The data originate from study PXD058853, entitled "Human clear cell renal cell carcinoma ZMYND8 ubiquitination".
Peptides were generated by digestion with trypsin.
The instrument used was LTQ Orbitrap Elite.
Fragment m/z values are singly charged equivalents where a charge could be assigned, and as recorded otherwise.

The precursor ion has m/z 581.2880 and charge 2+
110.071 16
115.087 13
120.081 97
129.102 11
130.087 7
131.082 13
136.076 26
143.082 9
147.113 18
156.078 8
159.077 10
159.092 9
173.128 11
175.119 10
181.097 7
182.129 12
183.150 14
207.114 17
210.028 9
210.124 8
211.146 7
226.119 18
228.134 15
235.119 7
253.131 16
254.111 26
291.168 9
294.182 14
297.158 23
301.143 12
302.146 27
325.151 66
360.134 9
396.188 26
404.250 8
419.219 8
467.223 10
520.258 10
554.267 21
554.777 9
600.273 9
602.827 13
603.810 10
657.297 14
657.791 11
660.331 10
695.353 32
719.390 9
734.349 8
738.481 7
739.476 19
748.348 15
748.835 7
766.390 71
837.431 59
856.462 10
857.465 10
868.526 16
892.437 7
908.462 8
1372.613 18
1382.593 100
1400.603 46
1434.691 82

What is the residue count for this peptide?
11 residues long.

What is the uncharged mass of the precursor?
M = (m/z − 1.00728) × 2 = 1160.561 Da.

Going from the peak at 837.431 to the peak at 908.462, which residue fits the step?
Taking the difference yields 71.031, in agreement with alanine (A), residue mass 71.037.

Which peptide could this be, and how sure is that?
[Gln->pyro-Glu]-QAAAAAC[Carbamidomethyl]QLFK
Estimated probability: 99%

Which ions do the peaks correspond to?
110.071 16 ?
115.087 13 ?
120.081 97 imm. F
129.102 11 y1-H2O+
130.087 7 y1-NH3+
131.082 13 ?
136.076 26 ?
143.082 9 ?
147.113 18 y1+
156.078 8 ?
159.077 10 ?
159.092 9 ?
173.128 11 ?
175.119 10 ?
181.097 7 ?
182.129 12 ?
183.150 14 ?
207.114 17 ?
210.028 9 ?
210.124 8 ?
211.146 7 ?
226.119 18 a3+
228.134 15 ?
235.119 7 ?
253.131 16 ?
254.111 26 b3+
291.168 9 ?
294.182 14 y2+
297.158 23 a4+
301.143 12 ?
302.146 27 ?
325.151 66 b4+
360.134 9 int(AC[Carbamidomethyl]Q)
396.188 26 b5+
404.250 8 ?
419.219 8 y7++
467.223 10 b6+
520.258 10 ?
554.267 21 ?
554.777 9 ?
600.273 9 ?
602.827 13 ?
603.810 10 ?
657.297 14 ?
657.791 11 ?
660.331 10 ?
695.353 32 y5+
719.390 9 ?
734.349 8 ?
738.481 7 ?
739.476 19 ?
748.348 15 ?
748.835 7 ?
766.390 71 y6+
837.431 59 y7+
856.462 10 ?
857.465 10 ?
868.526 16 ?
892.437 7 ?
908.462 8 y8+
1372.613 18 ?
1382.593 100 ?
1400.603 46 ?
1434.691 82 ?

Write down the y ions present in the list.
y1, y2, y5, y6, y7 and y8.

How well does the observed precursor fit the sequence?
We calculate m/z 581.2897, so the error is -2.9 ppm.

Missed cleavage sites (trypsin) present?
No, none.

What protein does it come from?
ATP-dependent RNA helicase DHX30 (DHX30, Q7L2E3), residues 112 to 122.